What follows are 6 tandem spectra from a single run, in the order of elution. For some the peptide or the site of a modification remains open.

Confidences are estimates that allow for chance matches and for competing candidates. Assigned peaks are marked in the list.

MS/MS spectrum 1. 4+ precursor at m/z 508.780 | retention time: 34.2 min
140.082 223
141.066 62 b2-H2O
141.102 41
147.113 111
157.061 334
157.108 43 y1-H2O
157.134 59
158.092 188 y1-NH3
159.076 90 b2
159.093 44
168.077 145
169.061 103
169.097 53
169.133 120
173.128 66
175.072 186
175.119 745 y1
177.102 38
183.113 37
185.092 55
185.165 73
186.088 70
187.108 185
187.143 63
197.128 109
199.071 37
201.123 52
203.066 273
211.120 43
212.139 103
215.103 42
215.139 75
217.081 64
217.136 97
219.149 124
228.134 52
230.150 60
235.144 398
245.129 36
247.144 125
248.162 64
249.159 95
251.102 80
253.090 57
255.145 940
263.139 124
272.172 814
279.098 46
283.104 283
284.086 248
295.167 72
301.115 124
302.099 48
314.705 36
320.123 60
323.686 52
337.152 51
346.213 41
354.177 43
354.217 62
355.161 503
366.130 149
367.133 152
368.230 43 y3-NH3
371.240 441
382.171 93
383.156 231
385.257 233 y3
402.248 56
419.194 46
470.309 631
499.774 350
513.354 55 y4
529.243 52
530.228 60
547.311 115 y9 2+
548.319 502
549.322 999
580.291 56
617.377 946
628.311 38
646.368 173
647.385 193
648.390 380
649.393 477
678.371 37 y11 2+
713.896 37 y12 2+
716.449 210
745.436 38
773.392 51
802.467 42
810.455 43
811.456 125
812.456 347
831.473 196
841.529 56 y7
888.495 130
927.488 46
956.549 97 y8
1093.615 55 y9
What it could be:
1. SAIMTTAYVHDNTIKPLR isolated at M+1 (65%)
2. SALMTTAYVHDNTIKPLR isolated at M+1 (20%)
Measured neutral mass: 2031.091 Da (M+1 peak)

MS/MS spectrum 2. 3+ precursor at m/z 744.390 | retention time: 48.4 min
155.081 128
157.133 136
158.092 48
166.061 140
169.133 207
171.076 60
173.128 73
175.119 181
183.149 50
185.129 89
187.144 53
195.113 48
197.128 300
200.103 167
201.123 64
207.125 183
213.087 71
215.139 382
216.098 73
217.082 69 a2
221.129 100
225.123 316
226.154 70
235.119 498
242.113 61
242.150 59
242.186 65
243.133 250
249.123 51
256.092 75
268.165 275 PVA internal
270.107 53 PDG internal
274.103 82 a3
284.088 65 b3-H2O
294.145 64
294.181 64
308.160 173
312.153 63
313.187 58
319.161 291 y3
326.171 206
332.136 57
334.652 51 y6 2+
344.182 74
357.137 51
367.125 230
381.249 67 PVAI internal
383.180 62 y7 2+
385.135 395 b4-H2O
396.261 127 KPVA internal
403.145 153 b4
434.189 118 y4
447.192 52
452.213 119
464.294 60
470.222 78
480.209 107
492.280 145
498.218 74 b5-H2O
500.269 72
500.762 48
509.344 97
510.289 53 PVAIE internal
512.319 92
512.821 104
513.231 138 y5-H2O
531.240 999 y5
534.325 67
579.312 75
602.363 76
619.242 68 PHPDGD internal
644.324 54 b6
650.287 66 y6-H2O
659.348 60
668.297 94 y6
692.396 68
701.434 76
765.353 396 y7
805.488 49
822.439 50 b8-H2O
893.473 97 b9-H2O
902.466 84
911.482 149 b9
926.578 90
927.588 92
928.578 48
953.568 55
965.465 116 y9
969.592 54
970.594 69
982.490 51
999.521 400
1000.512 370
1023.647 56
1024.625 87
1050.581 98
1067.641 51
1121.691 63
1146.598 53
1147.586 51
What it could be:
1. EN(deam)GTLKPVAIELSLPHPDGDK (85%)
Intensity explained: 34%
Bond coverage: 9 of 20
Measured neutral mass: 2230.148 Da
Residues whose order the peaks leave open: E1-T4, L5-K6, P7-A9, I10-L12, S13-L14, G19-K21

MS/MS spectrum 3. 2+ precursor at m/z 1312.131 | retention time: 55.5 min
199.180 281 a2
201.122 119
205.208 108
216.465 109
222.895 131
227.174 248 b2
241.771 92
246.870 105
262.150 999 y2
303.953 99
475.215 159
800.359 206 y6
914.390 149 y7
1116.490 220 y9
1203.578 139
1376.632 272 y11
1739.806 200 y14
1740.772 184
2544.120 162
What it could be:
1. IIIDSNNNPEHFLTTNPYYDSR (85%)
Intensity explained: 65%
Bond coverage: 7 of 21
Measured neutral mass: 2622.247 Da
Residues whose order the peaks leave open: I3-N8, P9-H11, F12-L13, P17-D20, S21-R22

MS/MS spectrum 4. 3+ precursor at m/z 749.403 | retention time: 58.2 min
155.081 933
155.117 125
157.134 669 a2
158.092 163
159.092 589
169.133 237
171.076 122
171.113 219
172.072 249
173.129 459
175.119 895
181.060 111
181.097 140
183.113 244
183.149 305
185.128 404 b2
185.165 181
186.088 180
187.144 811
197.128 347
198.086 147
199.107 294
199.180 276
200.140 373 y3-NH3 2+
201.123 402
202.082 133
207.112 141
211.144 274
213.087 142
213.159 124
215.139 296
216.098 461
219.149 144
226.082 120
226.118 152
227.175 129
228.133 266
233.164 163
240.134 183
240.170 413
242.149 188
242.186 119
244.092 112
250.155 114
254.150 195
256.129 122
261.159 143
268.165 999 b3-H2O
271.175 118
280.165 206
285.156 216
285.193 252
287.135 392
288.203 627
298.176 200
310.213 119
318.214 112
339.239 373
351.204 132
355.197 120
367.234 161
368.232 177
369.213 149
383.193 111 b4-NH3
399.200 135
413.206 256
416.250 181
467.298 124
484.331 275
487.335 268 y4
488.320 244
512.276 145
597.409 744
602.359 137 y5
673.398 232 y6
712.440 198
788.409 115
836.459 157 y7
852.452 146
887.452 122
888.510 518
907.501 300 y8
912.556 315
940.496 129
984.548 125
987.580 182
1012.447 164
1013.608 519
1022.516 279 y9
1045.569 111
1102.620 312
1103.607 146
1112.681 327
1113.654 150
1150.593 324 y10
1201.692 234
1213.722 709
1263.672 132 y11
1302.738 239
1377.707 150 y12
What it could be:
1. ALTNAIGNLNIQDAYADALRK isolated at M+1 (95%)
Intensity explained: 17%
Bond coverage: 10 of 20
Measured neutral mass: 2245.187 Da (M+1 peak)
Residues whose order the peaks leave open: A1-L2, T3-L9, A18-K21

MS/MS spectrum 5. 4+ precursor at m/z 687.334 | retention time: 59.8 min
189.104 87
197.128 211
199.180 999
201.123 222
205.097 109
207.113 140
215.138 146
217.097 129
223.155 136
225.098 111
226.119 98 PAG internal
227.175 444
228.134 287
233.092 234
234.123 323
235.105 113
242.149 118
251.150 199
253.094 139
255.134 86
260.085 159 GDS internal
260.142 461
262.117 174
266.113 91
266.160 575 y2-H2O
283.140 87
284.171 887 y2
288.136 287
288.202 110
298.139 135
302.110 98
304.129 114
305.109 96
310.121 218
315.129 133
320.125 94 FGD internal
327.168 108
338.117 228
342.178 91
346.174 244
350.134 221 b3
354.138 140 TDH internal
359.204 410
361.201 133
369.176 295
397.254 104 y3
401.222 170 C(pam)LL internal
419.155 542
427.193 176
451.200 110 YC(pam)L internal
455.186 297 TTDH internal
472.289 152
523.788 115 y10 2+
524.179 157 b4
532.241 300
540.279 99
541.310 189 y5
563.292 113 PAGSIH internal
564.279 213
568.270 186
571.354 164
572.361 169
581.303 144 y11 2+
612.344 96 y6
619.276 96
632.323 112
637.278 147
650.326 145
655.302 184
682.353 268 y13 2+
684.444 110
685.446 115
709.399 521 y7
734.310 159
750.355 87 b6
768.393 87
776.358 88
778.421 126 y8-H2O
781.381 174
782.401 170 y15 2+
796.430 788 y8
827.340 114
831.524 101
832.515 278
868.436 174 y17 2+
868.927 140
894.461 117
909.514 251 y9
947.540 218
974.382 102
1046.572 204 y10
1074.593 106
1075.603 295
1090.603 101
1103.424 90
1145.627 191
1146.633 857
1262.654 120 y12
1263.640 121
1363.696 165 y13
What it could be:
1. DAYC(pam)LLNFGDSITTDHISPAGSIHK (90%)
Intensity explained: 32%
Bond coverage: 16 of 24
Measured neutral mass: 2745.307 Da
Residues whose order the peaks leave open: D1-Y3, N7-F8, G9-D10, S11-I12, G21-S22, H24-K25

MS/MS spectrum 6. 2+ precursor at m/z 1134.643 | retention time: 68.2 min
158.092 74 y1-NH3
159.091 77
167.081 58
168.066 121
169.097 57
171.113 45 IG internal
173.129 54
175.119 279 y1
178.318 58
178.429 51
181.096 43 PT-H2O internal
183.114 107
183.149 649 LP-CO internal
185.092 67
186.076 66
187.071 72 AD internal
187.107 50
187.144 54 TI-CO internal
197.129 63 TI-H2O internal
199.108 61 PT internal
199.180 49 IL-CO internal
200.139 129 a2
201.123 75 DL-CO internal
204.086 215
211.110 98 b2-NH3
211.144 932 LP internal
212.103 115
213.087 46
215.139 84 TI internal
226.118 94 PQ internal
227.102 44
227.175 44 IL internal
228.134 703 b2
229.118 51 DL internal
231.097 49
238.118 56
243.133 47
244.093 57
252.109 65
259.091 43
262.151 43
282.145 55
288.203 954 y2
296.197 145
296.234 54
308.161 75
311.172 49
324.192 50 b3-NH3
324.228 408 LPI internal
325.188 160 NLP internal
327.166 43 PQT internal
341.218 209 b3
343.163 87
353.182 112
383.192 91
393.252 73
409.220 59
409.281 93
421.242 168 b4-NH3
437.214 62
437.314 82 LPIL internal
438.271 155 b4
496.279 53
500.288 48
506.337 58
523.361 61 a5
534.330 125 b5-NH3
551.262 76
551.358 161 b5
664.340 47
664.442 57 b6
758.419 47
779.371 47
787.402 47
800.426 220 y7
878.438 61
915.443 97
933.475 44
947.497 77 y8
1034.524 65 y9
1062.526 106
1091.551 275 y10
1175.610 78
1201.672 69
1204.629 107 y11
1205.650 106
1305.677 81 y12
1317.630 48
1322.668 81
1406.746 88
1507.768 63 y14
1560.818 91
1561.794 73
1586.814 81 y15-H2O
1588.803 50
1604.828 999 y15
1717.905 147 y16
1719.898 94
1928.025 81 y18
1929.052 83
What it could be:
1. LNLPILPTTTIGSFPQTADLR (90%)
Intensity explained: 67%
Bond coverage: 14 of 20
Measured neutral mass: 2267.271 Da
Residues whose order the peaks leave open: L1-N2, P15-D19

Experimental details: The protease used was trypsin. Peptide fragmentation: HCD.